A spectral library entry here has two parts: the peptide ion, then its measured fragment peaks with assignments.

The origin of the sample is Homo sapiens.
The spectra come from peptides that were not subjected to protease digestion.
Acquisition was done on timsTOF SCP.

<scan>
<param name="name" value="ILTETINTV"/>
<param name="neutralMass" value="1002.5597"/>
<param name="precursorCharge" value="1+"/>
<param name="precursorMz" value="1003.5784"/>
<ions>
<pt m_z="216.104" h="6"/>
<pt m_z="270.122" h="6"/>
<pt m_z="314.137" h="26" label="internal TET-H2O"/>
<pt m_z="315.169" h="7" label="y3-H2O"/>
<pt m_z="316.160" h="9"/>
<pt m_z="326.177" h="6"/>
<pt m_z="328.226" h="12" label="b3"/>
<pt m_z="332.150" h="8" label="internal TET"/>
<pt m_z="344.200" h="8"/>
<pt m_z="356.193" h="8"/>
<pt m_z="366.167" h="8"/>
<pt m_z="401.206" h="7"/>
<pt m_z="409.217" h="11"/>
<pt m_z="421.246" h="5"/>
<pt m_z="427.221" h="15"/>
<pt m_z="429.245" h="17" label="y4-NH3"/>
<pt m_z="437.201" h="6"/>
<pt m_z="439.255" h="13" label="b4-H2O"/>
<pt m_z="445.234" h="21" label="internal LTET"/>
<pt m_z="446.246" h="11" label="y4"/>
<pt m_z="469.257" h="7"/>
<pt m_z="475.221" h="6"/>
<pt m_z="496.283" h="7"/>
<pt m_z="512.315" h="22"/>
<pt m_z="514.294" h="13"/>
<pt m_z="522.294" h="6"/>
<pt m_z="529.301" h="7" label="y5-H2O"/>
<pt m_z="530.319" h="11" label="a5"/>
<pt m_z="540.305" h="100" label="b5-H2O"/>
<pt m_z="541.289" h="10"/>
<pt m_z="547.316" h="8" label="y5"/>
<pt m_z="554.344" h="6"/>
<pt m_z="558.319" h="49" label="b5"/>
<pt m_z="567.319" h="6"/>
<pt m_z="593.366" h="8"/>
<pt m_z="623.294" h="8"/>
<pt m_z="625.395" h="7"/>
<pt m_z="635.378" h="14"/>
<pt m_z="653.387" h="68" label="b6-H2O"/>
<pt m_z="660.332" h="8"/>
<pt m_z="671.398" h="21" label="b6"/>
<pt m_z="676.356" h="7" label="y6"/>
<pt m_z="723.413" h="6"/>
<pt m_z="724.371" h="31"/>
<pt m_z="743.370" h="9"/>
<pt m_z="759.387" h="20" label="y7-H2O"/>
<pt m_z="767.431" h="10" label="b7-H2O"/>
<pt m_z="777.417" h="8" label="y7"/>
<pt m_z="785.442" h="20" label="b7"/>
<pt m_z="806.350" h="5"/>
<pt m_z="832.441" h="6"/>
<pt m_z="862.491" h="10"/>
<pt m_z="868.479" h="11" label="b8-H2O"/>
<pt m_z="874.477" h="5"/>
<pt m_z="886.486" h="18" label="b8"/>
<pt m_z="890.449" h="11"/>
<pt m_z="943.545" h="8"/>
<pt m_z="959.573" h="7"/>
<pt m_z="975.564" h="7"/>
<pt m_z="976.477" h="24"/>
<pt m_z="985.541" h="59" label="prec-H2O"/>
<pt m_z="987.530" h="11"/>
<pt m_z="1005.557" h="93"/>
<pt m_z="1006.485" h="11"/>
</ions>
</scan>
Confidence in the match: almost certain, 99%